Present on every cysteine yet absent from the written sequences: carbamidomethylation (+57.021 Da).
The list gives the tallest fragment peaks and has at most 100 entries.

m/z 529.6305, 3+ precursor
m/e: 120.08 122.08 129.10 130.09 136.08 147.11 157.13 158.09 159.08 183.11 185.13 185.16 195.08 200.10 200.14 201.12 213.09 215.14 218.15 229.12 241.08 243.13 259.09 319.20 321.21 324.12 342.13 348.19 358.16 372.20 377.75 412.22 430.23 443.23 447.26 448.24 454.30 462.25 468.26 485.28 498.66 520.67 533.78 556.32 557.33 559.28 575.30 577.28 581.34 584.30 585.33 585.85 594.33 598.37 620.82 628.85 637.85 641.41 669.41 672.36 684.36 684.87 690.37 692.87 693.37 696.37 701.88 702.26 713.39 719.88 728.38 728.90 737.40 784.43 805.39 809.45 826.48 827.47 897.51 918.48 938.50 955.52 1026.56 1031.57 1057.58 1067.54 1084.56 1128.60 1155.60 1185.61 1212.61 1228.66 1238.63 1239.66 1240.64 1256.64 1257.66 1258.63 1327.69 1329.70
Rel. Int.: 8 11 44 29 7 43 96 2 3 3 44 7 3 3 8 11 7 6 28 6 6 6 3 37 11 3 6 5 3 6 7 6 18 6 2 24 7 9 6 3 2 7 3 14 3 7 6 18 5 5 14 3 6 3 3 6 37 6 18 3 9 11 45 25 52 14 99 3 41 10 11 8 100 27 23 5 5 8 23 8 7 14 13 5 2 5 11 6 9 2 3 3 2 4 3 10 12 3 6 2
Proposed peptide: LVATGNLLDLEETAK, high, 85%
Modifications: none
Molecular formula: C69H119N17O25
Precursor error: +8.4 ppm
Share of listed intensity explained: 37%
Protein's organism: Homo sapiens
Observed mass: 1585.870 Da
Order not fixed by the main ion series: V2-N6
What each peak is: 129.10 y1-H2O, 130.09 y1-NH3, 147.11 y1, 185.16 a2, 200.14 y2-H2O, 201.12 y2-NH3, 218.15 y2, 319.20 y3, 358.16 internal DLE, 430.23 y4-H2O, 448.24 y4, 556.32 b6, 559.28 y5-H2O, 577.28 y5, 672.36 y6-H2O, 690.37 y6, 728.38 y14-H2O^2, 737.40 y14^2, 805.39 y7, 897.51 b9, 918.48 y8, 1031.57 y9, 1185.61 y11-NH3

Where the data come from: Taxon: Homo sapiens. Fragmentation | HCD.